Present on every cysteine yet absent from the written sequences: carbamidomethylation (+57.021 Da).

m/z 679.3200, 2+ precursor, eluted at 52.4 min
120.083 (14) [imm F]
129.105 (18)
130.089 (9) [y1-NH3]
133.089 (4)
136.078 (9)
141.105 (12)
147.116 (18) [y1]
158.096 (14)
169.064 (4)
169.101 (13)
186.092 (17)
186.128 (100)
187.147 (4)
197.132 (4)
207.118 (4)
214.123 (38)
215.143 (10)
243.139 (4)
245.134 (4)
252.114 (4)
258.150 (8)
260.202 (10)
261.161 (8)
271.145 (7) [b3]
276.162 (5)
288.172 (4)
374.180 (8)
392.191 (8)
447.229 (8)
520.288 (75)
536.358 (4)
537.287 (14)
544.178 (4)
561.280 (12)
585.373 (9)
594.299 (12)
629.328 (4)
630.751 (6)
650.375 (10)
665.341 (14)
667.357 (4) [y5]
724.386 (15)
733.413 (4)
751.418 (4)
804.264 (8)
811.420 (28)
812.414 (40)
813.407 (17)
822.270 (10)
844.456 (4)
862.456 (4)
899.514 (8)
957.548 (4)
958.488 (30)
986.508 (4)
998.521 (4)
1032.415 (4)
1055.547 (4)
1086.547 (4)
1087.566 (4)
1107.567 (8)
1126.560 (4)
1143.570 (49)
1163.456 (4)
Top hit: NVGQ[Deamidated]FSGFPFEK, 0.70 or NVGQFSGFPFEK via the M+1 peak, 0.15
Source protein: Protein DEK (DEK, P35659); Organism: Homo sapiens; Measured neutral mass: 1356.625 Da

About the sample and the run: The sample derives from Homo sapiens. Proteins were cut into peptides with trypsin. Precursors were fragmented using HCD.